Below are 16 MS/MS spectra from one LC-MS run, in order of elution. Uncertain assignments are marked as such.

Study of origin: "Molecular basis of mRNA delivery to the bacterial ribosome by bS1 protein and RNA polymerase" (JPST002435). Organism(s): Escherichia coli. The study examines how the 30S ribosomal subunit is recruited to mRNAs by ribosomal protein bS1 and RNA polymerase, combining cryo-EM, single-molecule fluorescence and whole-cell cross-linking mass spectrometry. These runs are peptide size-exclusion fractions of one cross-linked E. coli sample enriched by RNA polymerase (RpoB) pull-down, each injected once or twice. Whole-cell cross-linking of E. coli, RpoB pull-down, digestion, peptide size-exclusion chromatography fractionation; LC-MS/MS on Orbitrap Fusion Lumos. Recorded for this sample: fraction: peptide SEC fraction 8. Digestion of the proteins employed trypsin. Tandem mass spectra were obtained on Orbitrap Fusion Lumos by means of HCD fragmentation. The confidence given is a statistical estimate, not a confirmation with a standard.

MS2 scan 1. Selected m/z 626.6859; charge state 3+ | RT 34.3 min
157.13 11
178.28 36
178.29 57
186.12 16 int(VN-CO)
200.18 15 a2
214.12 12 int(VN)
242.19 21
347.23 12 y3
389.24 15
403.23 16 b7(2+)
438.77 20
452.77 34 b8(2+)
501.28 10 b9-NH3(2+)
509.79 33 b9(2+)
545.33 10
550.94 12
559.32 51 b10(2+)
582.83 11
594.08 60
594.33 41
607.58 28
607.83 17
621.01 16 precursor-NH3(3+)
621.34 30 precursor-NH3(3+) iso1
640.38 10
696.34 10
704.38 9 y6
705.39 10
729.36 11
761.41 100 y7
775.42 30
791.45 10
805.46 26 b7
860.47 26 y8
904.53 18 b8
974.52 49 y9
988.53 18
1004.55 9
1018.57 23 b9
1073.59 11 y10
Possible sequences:
1) VKHPSE[+14.0157]IVNVGDEITVK (outside chance, 20%)
2) VK[+14.0157]HPSEIVNVGDEITVK (outside chance, 15%)
Neutral mass: 1877.036 Da

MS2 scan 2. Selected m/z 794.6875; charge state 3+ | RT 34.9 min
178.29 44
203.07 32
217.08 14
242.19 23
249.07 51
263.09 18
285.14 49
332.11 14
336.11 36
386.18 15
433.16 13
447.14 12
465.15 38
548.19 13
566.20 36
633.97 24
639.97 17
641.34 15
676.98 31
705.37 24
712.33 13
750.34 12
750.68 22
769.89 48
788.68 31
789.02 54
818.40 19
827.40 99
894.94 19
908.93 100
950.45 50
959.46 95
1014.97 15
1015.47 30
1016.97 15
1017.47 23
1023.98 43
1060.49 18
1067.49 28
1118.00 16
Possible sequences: unknown
Neutral mass: 2381.041 Da

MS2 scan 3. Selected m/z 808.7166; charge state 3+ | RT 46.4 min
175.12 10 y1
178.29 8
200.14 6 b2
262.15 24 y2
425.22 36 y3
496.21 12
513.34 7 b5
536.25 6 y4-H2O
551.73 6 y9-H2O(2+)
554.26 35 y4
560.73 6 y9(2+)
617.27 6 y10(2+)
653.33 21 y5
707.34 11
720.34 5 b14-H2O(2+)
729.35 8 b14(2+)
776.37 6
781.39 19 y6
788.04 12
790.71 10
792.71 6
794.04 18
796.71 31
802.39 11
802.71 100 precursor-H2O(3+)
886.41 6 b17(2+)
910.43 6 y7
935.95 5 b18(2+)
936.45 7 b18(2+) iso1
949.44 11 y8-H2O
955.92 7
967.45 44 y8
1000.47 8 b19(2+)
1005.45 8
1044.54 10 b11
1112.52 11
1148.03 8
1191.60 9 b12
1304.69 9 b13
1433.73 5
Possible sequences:
1) KATIVNAGSSDFLEGEQVEYSR with an aluminium ion in place of three protons (+23.958 Da) (unlocalised) (probable, 90%)
Neutral mass: 2423.128 Da

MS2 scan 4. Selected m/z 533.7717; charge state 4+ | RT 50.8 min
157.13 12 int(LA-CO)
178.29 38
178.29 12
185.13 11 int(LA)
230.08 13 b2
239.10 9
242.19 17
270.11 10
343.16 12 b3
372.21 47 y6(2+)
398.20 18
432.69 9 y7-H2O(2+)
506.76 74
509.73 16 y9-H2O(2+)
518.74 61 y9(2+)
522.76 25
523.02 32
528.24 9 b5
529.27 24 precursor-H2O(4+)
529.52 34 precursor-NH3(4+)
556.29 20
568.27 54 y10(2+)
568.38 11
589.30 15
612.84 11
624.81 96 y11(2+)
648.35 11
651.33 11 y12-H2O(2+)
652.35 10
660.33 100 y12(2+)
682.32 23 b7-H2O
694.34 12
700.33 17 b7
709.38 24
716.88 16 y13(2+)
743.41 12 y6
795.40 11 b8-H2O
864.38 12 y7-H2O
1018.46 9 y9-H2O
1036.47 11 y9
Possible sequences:
1) NDLQGATLAIVPGDPDRVEK and an aluminium ion in place of three protons (+23.958 Da), position not fixed by the fragments (uncertain, 40%)
Neutral mass: 2131.058 Da

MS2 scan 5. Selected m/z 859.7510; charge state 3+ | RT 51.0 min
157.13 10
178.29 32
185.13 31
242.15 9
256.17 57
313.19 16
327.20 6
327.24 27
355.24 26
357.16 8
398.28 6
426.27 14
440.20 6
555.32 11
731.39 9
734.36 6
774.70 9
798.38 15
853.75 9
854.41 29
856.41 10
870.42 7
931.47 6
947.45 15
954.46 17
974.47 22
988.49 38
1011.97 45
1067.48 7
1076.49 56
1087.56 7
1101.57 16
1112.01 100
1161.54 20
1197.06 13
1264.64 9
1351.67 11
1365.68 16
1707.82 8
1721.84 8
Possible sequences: no reliable match
Neutral mass: 2576.231 Da

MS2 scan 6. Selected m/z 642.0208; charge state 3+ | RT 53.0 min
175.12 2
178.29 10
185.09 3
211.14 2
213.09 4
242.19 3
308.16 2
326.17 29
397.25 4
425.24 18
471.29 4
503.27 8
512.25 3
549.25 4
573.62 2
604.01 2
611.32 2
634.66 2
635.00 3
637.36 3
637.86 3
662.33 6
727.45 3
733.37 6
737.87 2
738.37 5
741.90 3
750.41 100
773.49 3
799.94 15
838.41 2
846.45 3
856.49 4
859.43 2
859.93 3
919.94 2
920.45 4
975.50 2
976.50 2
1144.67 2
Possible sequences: unassigned
Neutral mass: 1923.041 Da

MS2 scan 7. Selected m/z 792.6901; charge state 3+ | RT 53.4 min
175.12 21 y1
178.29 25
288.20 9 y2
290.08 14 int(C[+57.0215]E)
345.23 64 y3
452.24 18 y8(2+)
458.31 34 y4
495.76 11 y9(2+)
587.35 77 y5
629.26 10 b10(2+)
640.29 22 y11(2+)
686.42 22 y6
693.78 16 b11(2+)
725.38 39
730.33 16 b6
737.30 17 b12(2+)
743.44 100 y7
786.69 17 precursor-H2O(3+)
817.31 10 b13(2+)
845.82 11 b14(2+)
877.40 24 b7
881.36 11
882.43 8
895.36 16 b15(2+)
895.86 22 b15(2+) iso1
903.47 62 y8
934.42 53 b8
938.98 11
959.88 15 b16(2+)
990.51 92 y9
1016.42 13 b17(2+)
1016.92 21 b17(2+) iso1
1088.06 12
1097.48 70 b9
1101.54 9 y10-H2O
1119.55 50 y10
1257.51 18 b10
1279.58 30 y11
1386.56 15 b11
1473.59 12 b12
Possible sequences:
1) KVEDE[+14.0157]DFGYC[+57.0215]ESC[+57.0215]GVEIGIR (outside chance, 30%)
2) KVE[+14.0157]DEDFGYC[+57.0215]ESC[+57.0215]GVEIGIR (outside chance, 30%)
3) KVEDED[+14.0157]FGYC[+57.0215]ESC[+57.0215]GVEIGIR (outside chance, 15%)
4) KVED[+14.0157]EDFGYC[+57.0215]ESC[+57.0215]GVEIGIR (outside chance, 15%)
Neutral mass: 2375.048 Da

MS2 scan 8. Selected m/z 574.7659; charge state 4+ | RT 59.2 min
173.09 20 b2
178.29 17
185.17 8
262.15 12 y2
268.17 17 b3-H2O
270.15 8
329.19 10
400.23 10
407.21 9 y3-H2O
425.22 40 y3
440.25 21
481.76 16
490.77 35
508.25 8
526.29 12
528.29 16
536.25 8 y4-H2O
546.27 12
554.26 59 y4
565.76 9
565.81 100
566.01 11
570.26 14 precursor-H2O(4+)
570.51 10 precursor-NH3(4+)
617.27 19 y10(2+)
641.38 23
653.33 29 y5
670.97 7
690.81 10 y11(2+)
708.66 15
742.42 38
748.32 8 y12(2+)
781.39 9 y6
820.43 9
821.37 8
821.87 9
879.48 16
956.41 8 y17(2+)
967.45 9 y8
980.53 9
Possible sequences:
1) ATIVNAGSSDFLEGEQVEYSR and an aluminium ion in place of three protons (+23.958 Da), position not fixed by the fragments (probable, 90%)
Neutral mass: 2295.034 Da

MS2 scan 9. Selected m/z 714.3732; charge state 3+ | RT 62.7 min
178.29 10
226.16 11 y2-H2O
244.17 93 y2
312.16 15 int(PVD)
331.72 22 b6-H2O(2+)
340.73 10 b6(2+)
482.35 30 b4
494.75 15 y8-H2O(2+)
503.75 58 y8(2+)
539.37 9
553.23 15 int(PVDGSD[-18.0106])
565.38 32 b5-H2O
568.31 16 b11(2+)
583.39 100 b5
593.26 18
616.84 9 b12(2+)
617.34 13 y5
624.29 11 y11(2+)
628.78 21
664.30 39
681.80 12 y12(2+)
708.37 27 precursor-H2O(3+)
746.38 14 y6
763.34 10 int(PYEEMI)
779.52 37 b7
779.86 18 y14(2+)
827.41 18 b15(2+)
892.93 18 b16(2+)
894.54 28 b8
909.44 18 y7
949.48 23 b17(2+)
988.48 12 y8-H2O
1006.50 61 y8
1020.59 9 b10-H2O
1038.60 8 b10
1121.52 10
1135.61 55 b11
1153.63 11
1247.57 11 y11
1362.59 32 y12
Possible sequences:
1) RLVITPVDGSD[-18.0106]PYEEMIPK (uncertain, 45%)
2) RLVITPVDGS[-18.0106]DPYEEMIPK (uncertain, 40%)
Neutral mass: 2140.098 Da

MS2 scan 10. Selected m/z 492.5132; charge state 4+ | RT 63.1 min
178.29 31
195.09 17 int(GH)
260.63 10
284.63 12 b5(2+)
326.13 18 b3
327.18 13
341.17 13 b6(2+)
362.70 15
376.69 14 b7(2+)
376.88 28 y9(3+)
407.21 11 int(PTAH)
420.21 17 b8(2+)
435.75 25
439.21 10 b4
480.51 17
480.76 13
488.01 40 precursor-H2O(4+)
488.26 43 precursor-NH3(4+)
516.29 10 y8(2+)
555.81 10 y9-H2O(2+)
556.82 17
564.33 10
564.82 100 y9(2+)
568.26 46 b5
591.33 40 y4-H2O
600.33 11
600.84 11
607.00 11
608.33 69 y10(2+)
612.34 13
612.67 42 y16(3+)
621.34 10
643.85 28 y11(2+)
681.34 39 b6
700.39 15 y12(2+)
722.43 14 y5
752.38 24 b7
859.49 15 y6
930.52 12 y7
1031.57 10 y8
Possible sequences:
1) MGHIELASPTAHIW[+15.9949]FLK (favoured, 70%)
Neutral mass: 1966.024 Da

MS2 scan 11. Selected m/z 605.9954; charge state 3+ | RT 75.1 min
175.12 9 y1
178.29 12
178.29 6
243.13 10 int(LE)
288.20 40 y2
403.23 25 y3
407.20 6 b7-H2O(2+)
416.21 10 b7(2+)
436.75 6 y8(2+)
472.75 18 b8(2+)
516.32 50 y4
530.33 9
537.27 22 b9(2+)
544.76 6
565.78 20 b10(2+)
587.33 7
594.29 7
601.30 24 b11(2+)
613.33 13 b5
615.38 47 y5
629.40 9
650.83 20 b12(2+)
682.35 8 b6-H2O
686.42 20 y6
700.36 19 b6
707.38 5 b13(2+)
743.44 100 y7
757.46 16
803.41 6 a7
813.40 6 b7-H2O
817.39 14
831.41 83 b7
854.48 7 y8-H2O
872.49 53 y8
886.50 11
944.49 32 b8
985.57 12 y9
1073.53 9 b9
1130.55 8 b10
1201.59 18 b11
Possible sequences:
1) ERAE[+14.0157]ISMLEGAVLDIR (outside chance, 35%)
2) E[+14.0157]RAEISMLEGAVLDIR (outside chance, 35%)
3) ER[+14.0157]AEISMLEGAVLDIR (outside chance, 15%)
Neutral mass: 1814.964 Da

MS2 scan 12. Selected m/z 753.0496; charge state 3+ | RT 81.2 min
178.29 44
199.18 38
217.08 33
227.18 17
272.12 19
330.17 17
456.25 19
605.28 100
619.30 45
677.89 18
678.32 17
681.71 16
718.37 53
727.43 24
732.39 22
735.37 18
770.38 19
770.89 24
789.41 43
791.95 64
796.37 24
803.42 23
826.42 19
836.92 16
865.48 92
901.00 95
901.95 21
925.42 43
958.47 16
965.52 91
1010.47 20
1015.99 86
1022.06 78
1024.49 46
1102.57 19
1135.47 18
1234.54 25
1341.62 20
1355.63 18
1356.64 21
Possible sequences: no confident match
Neutral mass: 2256.127 Da

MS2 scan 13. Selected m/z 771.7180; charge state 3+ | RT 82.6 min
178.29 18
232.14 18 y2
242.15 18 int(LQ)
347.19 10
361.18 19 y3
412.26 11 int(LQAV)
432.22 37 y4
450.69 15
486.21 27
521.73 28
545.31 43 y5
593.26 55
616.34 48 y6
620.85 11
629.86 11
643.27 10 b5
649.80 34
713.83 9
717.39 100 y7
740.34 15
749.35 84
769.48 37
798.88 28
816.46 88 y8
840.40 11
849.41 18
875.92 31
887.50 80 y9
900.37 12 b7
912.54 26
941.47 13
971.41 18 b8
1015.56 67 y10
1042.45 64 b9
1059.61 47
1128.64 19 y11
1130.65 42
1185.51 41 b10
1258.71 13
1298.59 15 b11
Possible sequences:
1) QEQQEQEAAE[+14.0157]LQAVTAIAEGR (probable, 90%)
Modifications: methylation on E10 | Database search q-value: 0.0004 | Neutral mass: 2312.132 Da

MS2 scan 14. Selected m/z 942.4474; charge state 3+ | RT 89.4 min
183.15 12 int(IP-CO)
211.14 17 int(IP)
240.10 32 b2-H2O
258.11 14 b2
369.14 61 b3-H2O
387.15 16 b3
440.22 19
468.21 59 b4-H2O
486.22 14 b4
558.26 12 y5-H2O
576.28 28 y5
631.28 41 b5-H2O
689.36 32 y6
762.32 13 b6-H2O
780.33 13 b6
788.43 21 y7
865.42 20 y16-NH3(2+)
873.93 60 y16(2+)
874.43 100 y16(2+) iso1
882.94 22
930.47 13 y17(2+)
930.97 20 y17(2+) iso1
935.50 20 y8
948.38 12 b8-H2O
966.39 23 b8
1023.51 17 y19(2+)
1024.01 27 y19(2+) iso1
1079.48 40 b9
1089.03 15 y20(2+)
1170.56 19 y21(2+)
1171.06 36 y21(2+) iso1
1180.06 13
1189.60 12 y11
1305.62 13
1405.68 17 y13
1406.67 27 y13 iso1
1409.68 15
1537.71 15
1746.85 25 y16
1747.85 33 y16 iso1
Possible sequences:
1) EQEVYMGEIPLMTDNGT[-18.0106]FVINGTER (favoured, 65%)
2) EQEVYMGEIPLMT[-18.0106]DNGTFVINGTER (outside chance, 10%)
3) EQEVYMGEIPLMTD[-18.0106]NGTFVINGTER (outside chance, 10%)
Neutral mass: 2824.320 Da

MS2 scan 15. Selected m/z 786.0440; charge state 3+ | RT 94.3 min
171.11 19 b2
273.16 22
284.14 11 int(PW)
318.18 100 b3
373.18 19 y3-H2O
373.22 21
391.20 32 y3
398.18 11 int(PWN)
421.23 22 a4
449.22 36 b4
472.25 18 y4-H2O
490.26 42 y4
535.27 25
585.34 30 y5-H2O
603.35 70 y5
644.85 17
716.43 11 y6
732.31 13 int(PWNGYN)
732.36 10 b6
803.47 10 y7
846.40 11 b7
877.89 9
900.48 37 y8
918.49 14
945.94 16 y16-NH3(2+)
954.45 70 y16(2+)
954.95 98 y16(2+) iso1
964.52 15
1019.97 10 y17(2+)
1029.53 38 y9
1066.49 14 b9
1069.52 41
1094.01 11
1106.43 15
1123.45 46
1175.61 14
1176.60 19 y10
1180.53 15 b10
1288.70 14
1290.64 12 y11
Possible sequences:
1) VAFMPWNGYNFED[-18.0106]SILVSER (favoured, 65%)
2) VAFMPWNGYNFE[-18.0106]DSILVSER (outside chance, 20%)
Neutral mass: 2355.110 Da

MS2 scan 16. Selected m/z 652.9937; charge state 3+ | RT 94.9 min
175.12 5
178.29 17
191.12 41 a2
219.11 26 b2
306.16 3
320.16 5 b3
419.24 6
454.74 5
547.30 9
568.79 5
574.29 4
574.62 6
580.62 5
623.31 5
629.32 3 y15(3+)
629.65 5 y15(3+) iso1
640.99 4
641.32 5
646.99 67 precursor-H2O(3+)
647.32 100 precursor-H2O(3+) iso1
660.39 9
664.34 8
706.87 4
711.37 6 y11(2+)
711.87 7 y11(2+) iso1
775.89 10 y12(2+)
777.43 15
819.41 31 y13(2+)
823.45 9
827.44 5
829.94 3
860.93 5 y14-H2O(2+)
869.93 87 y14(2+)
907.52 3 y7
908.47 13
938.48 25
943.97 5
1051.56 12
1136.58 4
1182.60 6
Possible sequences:
1) AFTSEEFTHFLE[+14.0157]E[+14.0157]LTK (outside chance, 35%)
Neutral mass: 1955.959 Da